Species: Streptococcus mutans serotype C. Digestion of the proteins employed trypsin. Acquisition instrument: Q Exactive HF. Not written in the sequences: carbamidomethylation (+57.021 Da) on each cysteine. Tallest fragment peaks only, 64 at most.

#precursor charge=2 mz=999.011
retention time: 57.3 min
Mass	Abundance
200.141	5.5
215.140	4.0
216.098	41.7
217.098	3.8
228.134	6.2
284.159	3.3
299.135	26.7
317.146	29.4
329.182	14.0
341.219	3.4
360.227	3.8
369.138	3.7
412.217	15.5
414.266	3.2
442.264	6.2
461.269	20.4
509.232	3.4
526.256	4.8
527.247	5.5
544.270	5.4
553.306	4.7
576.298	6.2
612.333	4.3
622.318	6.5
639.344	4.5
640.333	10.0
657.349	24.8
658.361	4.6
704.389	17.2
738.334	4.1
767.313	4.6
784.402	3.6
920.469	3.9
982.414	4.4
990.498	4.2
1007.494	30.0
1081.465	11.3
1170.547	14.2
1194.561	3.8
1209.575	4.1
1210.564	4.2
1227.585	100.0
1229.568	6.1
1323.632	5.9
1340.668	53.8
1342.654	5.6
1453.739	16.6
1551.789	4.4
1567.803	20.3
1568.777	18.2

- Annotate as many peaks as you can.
  200.141 (internal LN-CO); 215.140 (internal TL); 216.098 (b2); 228.134 (internal LN); 299.135 (b3-H2O); 317.146 (b3); 329.182 (internal TLN); 341.219 (internal LNL); 360.227 (y3); 412.217 (b4-H2O); 442.264 (internal TLNL); 461.269 (y4); 526.256 (b5-H2O); 527.247 (b5-NH3); 544.270 (b5); 576.298 (y5); 639.344 (b6-H2O); 640.333 (b6-NH3); 657.349 (b6); 704.389 (y6); 784.402 (y14²⁺); 920.469 (y8); 990.498 (prec-NH3²⁺); 1007.494 (y9); 1170.547 (y10); 1209.575 (y11-H2O); 1210.564 (y11-NH3); 1227.585 (y11); 1323.632 (y12-NH3); 1340.668 (y12); 1453.739 (y13); 1567.803 (y14)

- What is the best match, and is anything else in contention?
  SQTLNLLGYSTDKDTNVK (confident)

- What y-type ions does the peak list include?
  y3, y4, y5, y6, y8, y9, y10, y11, y12, y13 and y14.

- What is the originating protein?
  Uncharacterized protein (A0A0D6A7J8), residues 56 to 73.

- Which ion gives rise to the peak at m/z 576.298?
  The annotation at m/z 576.298 is y5, which stands for the last 5 residues (DTNVK), charge 1+.